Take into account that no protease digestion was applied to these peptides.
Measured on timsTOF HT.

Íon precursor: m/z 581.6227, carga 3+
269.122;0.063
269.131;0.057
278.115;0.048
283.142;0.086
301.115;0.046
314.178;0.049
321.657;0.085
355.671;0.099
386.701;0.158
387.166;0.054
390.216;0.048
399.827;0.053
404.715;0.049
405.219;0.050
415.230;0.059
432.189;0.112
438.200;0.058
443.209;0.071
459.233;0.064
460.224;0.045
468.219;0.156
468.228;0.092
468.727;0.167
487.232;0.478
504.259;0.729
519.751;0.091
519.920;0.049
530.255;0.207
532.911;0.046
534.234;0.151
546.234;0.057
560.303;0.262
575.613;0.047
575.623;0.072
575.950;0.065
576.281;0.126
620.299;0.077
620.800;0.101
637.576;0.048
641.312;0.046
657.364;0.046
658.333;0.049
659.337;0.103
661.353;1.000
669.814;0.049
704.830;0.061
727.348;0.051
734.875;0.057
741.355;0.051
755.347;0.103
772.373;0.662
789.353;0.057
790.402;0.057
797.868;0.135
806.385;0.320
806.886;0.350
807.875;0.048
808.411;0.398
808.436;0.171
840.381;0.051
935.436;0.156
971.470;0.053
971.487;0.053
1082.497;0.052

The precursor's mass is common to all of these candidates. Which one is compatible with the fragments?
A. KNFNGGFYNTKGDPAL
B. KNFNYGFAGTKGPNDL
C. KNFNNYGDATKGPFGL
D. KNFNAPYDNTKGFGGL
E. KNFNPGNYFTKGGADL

(E)
Matched b and y ions stand at 5 for A, 5 for B, 5 for C, 5 for D and 15 for E.

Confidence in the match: very high
Peak identities: 661.353 = y7 | 504.259 = b4 | 772.373 = b7 | 487.232 = b4-NH3 | 808.411 = y8 | 806.886 = b15^2 13C | 806.385 = b15^2 | 560.303 = y6 | 935.436 = b8 | 468.219 = b8^2 | 797.868 = b15-NH3^2 | 576.281 = precursor-NH3^3 13C | 432.189 = int PGNY | 755.347 = b7-NH3 | 620.800 = y12^2 13C | 620.299 = y12^2 | 575.950 = precursor-NH3^3 | 269.122 = int NPG | 704.830 = b13-NH3^2 | 790.402 = y8-H2O | 971.487 = y9 | 1082.497 = b9 | 405.219 = y8^2 13C | 658.333 = b6 | 404.715 = y8^2 | 278.115 = int NY | 390.216 = b3 | 807.875 = y15^2 | 575.613 = precursor-H2O^3 | 301.115 = int GGAD | 641.312 = b6-NH3